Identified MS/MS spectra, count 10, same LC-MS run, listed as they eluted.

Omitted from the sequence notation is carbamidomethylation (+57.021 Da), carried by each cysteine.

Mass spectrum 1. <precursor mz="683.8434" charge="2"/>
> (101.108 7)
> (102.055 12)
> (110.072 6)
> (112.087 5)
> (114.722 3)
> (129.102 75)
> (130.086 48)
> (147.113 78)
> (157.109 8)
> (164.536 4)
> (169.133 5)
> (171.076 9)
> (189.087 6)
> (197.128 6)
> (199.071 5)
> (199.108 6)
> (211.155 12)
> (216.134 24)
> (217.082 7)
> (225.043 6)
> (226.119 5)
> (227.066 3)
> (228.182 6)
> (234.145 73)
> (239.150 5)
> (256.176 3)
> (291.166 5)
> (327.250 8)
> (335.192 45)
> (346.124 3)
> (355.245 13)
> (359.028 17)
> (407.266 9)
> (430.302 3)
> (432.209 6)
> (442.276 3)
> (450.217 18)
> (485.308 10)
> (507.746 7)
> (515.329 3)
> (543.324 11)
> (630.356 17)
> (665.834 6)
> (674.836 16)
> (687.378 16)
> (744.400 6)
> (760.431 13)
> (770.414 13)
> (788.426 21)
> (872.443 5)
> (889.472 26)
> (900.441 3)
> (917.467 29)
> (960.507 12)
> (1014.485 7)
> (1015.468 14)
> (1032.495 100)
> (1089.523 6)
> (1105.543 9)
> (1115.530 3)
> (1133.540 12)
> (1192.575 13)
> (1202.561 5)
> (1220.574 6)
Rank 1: RVVSTSGTEDTSK
Posterior probability: 99%
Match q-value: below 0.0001
Observed mass: 1365.672 Da
Matched peaks: immonium K 101.11, immonium E 102.06, immonium R-NH3 112.09, y1-H2O 129.10, y1-NH3 130.09, y1 147.11, int ST-H2O 171.08, int ST 189.09, int DT-H2O 199.07, y2-H2O 216.13, int DT 217.08, a2 228.18, y2 234.15, b2-NH3 239.15, b2 256.18, a3 327.25, y3 335.19, int TED 346.12, b3 355.25, y4-H2O 432.21, b4 442.28, y4 450.22, b10-H2O++ 507.75, a5 515.33, b5 543.32, b6 630.36, precursor-H2O++ 674.84, b7 687.38, a8 760.43, b8-H2O 770.41, b8 788.43, a9 889.47, b9-NH3 900.44, b9 917.47, b10-H2O 1014.49, b10-NH3 1015.47, b10 1032.50, a11 1105.54, b11-H2O 1115.53, b11 1133.54, y12-H2O 1192.58, b12-H2O 1202.56, b12 1220.57

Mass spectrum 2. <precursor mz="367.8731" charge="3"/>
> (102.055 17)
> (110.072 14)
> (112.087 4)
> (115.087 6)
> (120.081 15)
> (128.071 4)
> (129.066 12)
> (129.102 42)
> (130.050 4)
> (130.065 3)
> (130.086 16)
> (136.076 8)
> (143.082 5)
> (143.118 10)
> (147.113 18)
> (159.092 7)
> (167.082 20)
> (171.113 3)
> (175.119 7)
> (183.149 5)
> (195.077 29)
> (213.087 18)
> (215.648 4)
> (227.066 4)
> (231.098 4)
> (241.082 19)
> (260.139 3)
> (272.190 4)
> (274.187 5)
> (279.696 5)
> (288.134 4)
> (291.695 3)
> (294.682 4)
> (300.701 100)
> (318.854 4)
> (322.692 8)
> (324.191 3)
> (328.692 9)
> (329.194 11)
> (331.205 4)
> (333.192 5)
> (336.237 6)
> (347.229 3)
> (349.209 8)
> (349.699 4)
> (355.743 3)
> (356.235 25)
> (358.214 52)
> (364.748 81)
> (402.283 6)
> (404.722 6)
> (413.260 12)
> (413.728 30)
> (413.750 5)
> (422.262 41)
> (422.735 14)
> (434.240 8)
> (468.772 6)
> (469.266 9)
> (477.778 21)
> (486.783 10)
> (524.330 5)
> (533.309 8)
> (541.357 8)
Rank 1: EEDGLRVRK
Posterior probability: 99%
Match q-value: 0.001
Observed mass: 1100.597 Da
Matched peaks: a1 102.06, immonium R-NH3 112.09, y1-H2O 129.10, y1-NH3 130.09, y1 147.11, a2 231.10, b2-H2O 241.08, y4++ 279.70, y5++ 336.24, y6-NH3++ 356.24, y6++ 364.75, y3 402.28, y7-H2O++ 413.26, y7-NH3++ 413.75, y7++ 422.26, y8-H2O++ 477.78, y8++ 486.78, y4-NH3 541.36

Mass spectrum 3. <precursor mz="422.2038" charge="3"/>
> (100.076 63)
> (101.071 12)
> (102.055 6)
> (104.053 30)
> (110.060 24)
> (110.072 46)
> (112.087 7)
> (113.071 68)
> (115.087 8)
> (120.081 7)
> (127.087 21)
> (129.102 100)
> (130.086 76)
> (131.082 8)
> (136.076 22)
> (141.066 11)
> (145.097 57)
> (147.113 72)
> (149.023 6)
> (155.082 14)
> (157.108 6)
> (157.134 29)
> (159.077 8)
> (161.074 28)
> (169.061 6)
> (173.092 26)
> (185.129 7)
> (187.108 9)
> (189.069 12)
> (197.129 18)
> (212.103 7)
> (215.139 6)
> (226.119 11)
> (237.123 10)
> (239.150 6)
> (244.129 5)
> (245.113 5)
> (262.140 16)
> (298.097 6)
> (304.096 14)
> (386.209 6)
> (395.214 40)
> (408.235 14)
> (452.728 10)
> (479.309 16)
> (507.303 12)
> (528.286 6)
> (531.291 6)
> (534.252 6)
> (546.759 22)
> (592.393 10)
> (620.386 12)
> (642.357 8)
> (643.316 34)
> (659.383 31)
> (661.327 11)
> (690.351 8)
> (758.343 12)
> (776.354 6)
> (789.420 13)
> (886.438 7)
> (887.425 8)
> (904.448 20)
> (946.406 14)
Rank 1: ATGMDVRNGTDK
Posterior probability: 99%
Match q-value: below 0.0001
Observed mass: 1263.590 Da
Matched peaks: immonium M 104.05, immonium R-NH3 112.09, y1-H2O 129.10, y1-NH3 130.09, a2 145.10, y1 147.11, b2-H2O 155.08, b2 173.09, b3-H2O 212.10, y2-H2O 244.13, y2-NH3 245.11, y2 262.14, int GMD 304.10, y7-H2O++ 386.21, y7++ 395.21, y8++ 452.73, y5 534.25, y10++ 546.76, y6 690.35, y7 789.42, y8-H2O 886.44, y8-NH3 887.43, y8 904.45

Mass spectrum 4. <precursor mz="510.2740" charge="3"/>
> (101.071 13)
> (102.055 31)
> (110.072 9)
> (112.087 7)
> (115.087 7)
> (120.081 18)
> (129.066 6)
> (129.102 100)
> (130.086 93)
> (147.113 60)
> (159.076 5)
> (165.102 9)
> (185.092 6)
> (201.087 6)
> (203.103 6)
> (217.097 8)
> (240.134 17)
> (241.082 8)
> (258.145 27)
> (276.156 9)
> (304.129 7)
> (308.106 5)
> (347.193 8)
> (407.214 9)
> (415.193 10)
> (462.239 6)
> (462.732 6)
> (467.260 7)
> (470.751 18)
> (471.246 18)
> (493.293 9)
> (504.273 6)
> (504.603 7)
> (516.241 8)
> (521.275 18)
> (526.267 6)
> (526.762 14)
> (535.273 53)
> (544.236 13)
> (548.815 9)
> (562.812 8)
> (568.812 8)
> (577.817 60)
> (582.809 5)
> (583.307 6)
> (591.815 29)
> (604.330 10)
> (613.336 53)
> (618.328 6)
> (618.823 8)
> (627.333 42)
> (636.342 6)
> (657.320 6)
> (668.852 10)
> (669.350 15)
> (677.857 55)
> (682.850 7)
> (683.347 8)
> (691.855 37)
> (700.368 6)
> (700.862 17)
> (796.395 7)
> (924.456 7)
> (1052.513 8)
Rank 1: EEREIRQQLAEK
Posterior probability: 99%
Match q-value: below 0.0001
Observed mass: 1527.800 Da
Matched peaks: immonium Q 101.07, a1 102.06, immonium R-NH3 112.09, y1-H2O 129.10, y1-NH3 130.09, y1 147.11, int AE 201.09, b2-H2O 241.08, y2-H2O 258.15, y2 276.16, y3 347.19, b6++ 407.21, b3 415.19, b7-H2O++ 462.24, b7-NH3++ 462.73, y11+++ 467.26, b7++ 471.25, y8++ 493.29, precursor-H2O+++ 504.27, precursor-NH3+++ 504.60, a4 516.24, b8-H2O++ 526.27, b8-NH3++ 526.76, b8++ 535.27, b4 544.24, b9-H2O++ 582.81, b9-NH3++ 583.31, b9++ 591.82, b10-H2O++ 618.33, b10-NH3++ 618.82, b10++ 627.33, b5 657.32, b11-H2O++ 682.85, b11-NH3++ 683.35, b11++ 691.86, b6-NH3 796.40, b7-NH3 924.46, b8-NH3 1052.51

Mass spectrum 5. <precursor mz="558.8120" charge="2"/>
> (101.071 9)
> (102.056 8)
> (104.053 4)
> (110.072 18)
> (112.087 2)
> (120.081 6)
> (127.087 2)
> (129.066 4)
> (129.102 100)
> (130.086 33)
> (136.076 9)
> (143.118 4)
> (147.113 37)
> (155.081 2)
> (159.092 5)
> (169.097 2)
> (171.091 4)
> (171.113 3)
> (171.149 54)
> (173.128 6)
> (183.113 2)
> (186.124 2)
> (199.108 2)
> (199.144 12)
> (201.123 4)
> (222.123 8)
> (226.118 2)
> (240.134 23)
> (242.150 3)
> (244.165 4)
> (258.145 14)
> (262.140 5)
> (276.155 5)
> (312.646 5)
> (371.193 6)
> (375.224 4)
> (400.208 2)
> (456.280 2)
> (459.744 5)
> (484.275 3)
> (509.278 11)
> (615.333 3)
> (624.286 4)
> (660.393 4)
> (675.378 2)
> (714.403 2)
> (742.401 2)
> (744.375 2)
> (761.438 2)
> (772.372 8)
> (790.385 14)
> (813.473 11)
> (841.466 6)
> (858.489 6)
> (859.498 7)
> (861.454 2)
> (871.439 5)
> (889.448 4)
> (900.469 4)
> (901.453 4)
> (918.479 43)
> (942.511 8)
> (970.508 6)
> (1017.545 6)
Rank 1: VVGWRSGVEK
Posterior probability: 99%
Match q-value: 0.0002
Observed mass: 1115.609 Da
Matched peaks: immonium E 102.06, immonium R-NH3 112.09, y1-H2O 129.10, y1-NH3 130.09, y1 147.11, immonium W 159.09, a2 171.15, b2 199.14, y2-H2O 258.15, y2 276.16, y3 375.22, int GWR 400.21, y8++ 459.74, y9++ 509.28, y6 675.38, a7 714.40, b7 742.40, a8 813.47, b8 841.47, y7 861.45, y8-H2O 900.47, y8-NH3 901.45, y8 918.48, a9 942.51, b9 970.51, y9 1017.55

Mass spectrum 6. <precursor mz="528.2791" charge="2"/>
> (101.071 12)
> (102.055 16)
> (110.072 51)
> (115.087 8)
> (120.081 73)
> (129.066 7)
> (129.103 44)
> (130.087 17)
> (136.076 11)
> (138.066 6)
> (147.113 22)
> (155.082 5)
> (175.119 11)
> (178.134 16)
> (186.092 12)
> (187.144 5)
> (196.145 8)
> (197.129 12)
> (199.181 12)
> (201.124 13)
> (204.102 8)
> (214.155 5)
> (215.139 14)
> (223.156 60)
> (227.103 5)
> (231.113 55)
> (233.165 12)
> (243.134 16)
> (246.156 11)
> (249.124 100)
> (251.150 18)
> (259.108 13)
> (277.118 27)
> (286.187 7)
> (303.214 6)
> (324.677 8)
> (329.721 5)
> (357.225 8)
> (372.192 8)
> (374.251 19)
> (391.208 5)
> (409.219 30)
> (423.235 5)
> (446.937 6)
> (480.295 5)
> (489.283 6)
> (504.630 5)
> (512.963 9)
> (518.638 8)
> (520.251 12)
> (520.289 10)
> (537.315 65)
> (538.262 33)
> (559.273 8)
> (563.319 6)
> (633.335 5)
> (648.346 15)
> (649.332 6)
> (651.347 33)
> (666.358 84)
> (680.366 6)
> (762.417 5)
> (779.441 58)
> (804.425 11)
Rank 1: EFLEYARK
Posterior probability: 99%
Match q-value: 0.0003
Observed mass: 1054.544 Da
Matched peaks: a1 102.06, immonium F 120.08, y1-H2O 129.10, y1-NH3 130.09, immonium Y 136.08, y1 147.11, int LE-CO 215.14, int LE 243.13, a2 249.12, b2-H2O 259.11, b2 277.12, y2-NH3 286.19, y2 303.21, y5-H2O++ 324.68, y3-NH3 357.23, b3-H2O 372.19, y3 374.25, int YAR 391.21, int EYAR 520.25, y4-NH3 520.29, y4 537.32, y5-H2O 648.35, y5-NH3 649.33, y5 666.36, y6-NH3 762.42, y6 779.44

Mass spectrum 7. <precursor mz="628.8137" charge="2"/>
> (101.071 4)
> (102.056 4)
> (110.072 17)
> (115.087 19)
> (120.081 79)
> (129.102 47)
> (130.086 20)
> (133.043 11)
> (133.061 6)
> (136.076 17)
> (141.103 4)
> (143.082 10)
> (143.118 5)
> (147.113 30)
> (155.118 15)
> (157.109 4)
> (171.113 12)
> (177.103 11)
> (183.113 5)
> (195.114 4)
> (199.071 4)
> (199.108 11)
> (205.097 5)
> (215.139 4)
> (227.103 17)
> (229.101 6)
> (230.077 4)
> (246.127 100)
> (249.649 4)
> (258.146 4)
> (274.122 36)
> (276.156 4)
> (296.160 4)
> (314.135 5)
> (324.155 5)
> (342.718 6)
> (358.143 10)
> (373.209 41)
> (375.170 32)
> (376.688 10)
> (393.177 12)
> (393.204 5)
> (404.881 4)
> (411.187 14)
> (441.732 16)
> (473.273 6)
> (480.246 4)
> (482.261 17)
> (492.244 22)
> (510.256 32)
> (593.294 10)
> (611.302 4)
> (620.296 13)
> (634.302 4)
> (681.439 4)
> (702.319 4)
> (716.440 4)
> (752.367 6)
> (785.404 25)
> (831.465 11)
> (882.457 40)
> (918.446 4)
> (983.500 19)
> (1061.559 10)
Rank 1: CLTPPESVPEK
Posterior probability: 99%
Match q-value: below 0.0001
Observed mass: 1255.613 Da
Matched peaks: immonium E 102.06, y1-H2O 129.10, y1-NH3 130.09, a1 133.04, y1 147.11, int TP-CO 171.11, int PP 195.11, int TP 199.11, int LT 215.14, int PE 227.10, a2 246.13, y2-H2O 258.15, b2 274.12, y2 276.16, int TPP 296.16, int PES 314.14, int PPE 324.16, y3 373.21, b3 375.17, y7++ 393.20, int PPES 411.19, y8++ 441.73, int PPESV 510.26, precursor-NH3++ 620.30, y7 785.40, y8 882.46, y9 983.50

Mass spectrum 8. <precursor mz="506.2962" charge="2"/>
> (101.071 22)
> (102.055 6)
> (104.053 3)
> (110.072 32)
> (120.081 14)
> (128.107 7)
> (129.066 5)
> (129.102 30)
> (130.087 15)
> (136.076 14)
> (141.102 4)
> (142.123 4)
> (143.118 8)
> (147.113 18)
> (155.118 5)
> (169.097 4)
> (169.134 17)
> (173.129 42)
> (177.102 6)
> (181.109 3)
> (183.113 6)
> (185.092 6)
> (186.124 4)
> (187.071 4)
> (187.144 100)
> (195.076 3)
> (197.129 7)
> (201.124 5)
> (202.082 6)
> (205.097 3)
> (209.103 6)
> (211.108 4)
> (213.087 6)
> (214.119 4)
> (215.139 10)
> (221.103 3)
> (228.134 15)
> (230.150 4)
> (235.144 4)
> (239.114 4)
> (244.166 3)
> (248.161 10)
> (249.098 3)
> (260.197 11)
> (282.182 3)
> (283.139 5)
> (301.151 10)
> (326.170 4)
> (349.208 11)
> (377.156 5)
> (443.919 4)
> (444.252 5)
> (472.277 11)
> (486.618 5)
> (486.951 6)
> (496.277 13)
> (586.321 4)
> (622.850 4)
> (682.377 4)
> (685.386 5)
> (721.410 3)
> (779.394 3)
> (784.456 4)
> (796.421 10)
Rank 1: INVVNPDLK
Posterior probability: 90%
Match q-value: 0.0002
Observed mass: 1010.578 Da
Matched peaks: y1-H2O 129.10, y1-NH3 130.09, y1 147.11, b2-NH3 211.11, b2 228.13, y2 260.20, y4 472.28, y5 586.32, y6 685.39, y7 784.46
Probable co-eluting peptide: TLNSVFTTK (2+, m/z 505.78): b2 215.14, y2 248.16, y3 349.21, y4 496.28, y6 682.38, y7 796.42

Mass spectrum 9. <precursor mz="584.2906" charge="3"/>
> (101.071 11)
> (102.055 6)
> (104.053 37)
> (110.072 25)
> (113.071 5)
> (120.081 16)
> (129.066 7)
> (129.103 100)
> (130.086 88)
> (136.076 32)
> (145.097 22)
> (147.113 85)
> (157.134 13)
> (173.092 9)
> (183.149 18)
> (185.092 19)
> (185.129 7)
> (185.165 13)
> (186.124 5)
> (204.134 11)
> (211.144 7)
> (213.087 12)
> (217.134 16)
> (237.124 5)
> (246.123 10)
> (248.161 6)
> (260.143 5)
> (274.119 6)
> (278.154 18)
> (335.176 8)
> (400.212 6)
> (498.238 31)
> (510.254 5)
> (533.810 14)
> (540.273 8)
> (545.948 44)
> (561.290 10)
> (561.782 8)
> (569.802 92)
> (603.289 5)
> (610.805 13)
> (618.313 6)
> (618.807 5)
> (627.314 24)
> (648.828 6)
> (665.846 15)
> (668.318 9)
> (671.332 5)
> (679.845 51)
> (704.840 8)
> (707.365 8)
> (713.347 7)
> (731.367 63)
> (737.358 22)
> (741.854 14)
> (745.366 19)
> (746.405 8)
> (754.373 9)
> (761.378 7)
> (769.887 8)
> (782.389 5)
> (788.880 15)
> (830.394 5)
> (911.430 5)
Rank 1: DPLEGRVGRASDYGMK
Posterior probability: 99%
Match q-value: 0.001
Observed mass: 1749.850 Da
Matched peaks: immonium E 102.06, immonium M 104.05, y1-H2O 129.10, y1-NH3 130.09, immonium Y 136.08, y1 147.11, int PL-CO 183.15, a2 185.09, int PL 211.14, b2 213.09, y2-H2O 260.14, y2 278.15, y3 335.18, y4 498.24, y15+++ 545.95, b11-NH3++ 561.29, b11++ 569.80, b12-H2O++ 618.31, b12-NH3++ 618.81, b12++ 627.31, y12++ 648.83, y13-NH3++ 704.84, y13++ 713.35, b14++ 737.36, y14-NH3++ 761.38, y14++ 769.89

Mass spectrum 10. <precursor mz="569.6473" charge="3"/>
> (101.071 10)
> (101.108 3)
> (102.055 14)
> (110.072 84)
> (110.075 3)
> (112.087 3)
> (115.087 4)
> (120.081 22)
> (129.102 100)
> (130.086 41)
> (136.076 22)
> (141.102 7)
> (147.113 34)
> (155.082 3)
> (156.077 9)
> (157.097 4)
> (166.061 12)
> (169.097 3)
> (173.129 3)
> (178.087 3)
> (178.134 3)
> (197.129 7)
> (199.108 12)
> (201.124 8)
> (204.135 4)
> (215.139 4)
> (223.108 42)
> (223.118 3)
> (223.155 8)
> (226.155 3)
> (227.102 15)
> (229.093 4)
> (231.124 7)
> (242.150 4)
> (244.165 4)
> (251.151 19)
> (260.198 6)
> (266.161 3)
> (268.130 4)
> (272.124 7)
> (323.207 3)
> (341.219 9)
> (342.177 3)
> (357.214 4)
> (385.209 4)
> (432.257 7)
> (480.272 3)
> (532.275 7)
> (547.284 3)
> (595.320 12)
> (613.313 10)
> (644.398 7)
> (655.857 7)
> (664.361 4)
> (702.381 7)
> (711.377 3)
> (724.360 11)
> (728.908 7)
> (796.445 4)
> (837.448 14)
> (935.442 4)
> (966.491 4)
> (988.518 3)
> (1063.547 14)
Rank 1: KLSTTLPEIEYREK
Posterior probability: 99%
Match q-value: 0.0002
Observed mass: 1705.920 Da
Matched peaks: a1 101.11, immonium E 102.06, immonium R-NH3 112.09, y1-H2O 129.10, y1-NH3 130.09, immonium Y 136.08, y1 147.11, b5++ 266.16, y3 432.26, y8++ 532.28, y4 595.32, b6 644.40, y5 724.36, y6 837.45, y7 966.49, y8 1063.55

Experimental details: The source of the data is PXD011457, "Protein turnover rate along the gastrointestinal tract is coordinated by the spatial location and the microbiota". The sample was obtained from Mus musculus. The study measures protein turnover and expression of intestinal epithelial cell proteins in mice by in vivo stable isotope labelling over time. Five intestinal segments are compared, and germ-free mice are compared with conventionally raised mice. The sample: fraction: SAX fraction pH 11. Enzyme: trypsin. Fragmentation: HCD.